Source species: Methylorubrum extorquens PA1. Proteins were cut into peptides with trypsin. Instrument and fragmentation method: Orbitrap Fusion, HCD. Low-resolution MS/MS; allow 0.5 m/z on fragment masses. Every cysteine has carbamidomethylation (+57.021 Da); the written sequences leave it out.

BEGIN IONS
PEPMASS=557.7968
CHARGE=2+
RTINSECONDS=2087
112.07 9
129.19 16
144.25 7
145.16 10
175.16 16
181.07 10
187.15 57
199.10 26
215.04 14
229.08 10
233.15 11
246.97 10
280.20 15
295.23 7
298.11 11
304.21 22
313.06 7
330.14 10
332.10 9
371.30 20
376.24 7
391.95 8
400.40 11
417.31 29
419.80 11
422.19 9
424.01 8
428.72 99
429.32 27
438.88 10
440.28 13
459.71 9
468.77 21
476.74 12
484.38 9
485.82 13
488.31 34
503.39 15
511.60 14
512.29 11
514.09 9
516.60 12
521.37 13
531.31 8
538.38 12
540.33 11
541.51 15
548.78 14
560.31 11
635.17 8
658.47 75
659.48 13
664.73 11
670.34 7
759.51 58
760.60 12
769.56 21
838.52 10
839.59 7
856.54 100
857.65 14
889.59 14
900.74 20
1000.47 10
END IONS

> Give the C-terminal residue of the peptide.
R = arginine.

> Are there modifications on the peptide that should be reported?
No.

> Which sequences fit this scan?
GSNPTVAALER (confident)

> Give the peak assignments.
y8 at 856.54 | y8++ at 428.72 | y6 at 658.47 | y7 at 759.51 | y4 at 488.31 | y3 at 417.31 | y2 at 304.21 | y1 at 175.16 | y5++ at 280.20 | y8 M+1 at 857.65 | precursor-H2O++ at 548.78 | b5-NH3 at 440.28 | y6 M+1 at 659.48 | y9++ at 485.82 | b6-H2O at 538.38 | y7 M+1 at 760.60 | b2 at 145.16 | y8-H2O at 838.52 | a8 at 670.34

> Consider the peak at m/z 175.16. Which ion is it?
At m/z 175.16: y1, corresponding to the last residue (R), charge 1+.

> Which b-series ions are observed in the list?
b2.

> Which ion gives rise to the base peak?
It is y8 at m/z 856.54: the last 8 residues (PTVAALER), charge 1+.